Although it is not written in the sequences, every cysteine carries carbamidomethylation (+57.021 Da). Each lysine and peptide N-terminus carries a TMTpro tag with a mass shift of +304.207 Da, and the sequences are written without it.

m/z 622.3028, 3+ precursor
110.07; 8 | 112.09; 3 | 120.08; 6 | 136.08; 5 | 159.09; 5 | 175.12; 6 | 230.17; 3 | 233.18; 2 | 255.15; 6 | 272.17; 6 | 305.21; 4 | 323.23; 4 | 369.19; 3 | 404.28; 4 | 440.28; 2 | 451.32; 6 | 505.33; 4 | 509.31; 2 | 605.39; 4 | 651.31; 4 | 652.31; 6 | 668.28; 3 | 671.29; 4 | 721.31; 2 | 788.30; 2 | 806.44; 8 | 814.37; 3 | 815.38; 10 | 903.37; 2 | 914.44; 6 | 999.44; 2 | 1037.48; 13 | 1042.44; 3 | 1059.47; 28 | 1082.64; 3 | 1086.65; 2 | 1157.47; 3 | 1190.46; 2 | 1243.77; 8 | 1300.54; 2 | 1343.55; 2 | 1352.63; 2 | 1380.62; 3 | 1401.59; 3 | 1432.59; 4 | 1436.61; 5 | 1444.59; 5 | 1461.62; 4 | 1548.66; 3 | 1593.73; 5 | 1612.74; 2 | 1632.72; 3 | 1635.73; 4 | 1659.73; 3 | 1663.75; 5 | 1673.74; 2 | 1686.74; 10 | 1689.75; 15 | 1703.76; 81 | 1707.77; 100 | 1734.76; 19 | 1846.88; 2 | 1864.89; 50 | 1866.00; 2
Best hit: VTWDSSFCAVNPR with a sodium ion in place of a proton (+21.982 Da) (unlocalised)
Reliability: 40%
Measured neutral mass: 1863.887 Da
Peak identities: y1 at 175.12 | y2 at 272.17 | y9 at 1037.48 | y12 at 1461.62 | b1 at 404.28 | b2 at 505.33 | b9 at 1380.62 | b11 at 1593.73 | y2-NH3 at 255.15 | y3-NH3 at 369.19 | y10-NH3 at 1157.47 | y11-NH3 at 1343.55 | y12-NH3 at 1444.59 | a9 at 1352.63 | parent at 1864.89 | imm(R-NH3) at 112.09 | imm(F) at 120.08 | imm(W) at 159.09 | cleaved tag at 305.21

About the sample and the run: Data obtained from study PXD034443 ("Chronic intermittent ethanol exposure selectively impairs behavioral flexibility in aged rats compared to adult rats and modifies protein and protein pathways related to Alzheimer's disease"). Sample from Rattus norvegicus. Experimental condition: material: hippocampus; time: aged (70 weeks old at start); tmt mix: ethanol gavage and water gavage rats; fraction: 7. The sample was digested using trypsin. These spectra were measured on Q Exactive HF.